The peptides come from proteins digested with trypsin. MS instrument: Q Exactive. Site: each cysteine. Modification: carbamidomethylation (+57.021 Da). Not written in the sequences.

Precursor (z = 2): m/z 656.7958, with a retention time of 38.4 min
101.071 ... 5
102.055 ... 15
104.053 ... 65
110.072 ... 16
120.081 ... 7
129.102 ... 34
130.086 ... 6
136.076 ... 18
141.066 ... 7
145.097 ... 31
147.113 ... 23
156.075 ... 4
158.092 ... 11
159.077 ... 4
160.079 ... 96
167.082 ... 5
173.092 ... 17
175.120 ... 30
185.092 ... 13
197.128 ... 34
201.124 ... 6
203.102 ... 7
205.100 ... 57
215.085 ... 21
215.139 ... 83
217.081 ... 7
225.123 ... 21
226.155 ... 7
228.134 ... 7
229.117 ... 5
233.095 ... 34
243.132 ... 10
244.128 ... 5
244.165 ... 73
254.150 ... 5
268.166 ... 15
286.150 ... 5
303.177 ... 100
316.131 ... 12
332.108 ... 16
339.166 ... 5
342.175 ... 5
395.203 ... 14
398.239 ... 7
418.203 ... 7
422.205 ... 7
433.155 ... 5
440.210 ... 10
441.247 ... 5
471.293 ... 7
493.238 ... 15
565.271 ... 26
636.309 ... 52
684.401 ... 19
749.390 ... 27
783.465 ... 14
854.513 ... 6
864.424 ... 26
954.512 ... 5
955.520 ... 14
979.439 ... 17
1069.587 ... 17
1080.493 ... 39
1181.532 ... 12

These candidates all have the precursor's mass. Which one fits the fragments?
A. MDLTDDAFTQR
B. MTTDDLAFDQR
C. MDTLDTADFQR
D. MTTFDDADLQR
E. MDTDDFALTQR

Which one? B, MTTDDLAFDQR. Ion matches (b and y): 3 for A, 11 for B, 5 for C, 6 for D and 3 for E.

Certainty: 0.99
Peak assignments: y1 = 175.120; y2 = 303.177; y3 = 418.203; y4 = 565.271; y5 = 636.309; y6 = 749.390; y7 = 864.424; y8 = 979.439; y9 = 1080.493; y10 = 1181.532; b2 = 233.095; y1-NH3 = 158.092; y2-NH3 = 286.150; b2-H2O = 215.085; b3-H2O = 316.131; a2 = 205.100; internal-TT-H2O = 185.092; internal-DL-CO = 201.124; internal-TT = 203.102; internal-TD = 217.081; internal-DL = 229.117; internal-TDD = 332.108; internal-TTDD = 433.155; immonium Q = 101.071; immonium M = 104.053; immonium F = 120.081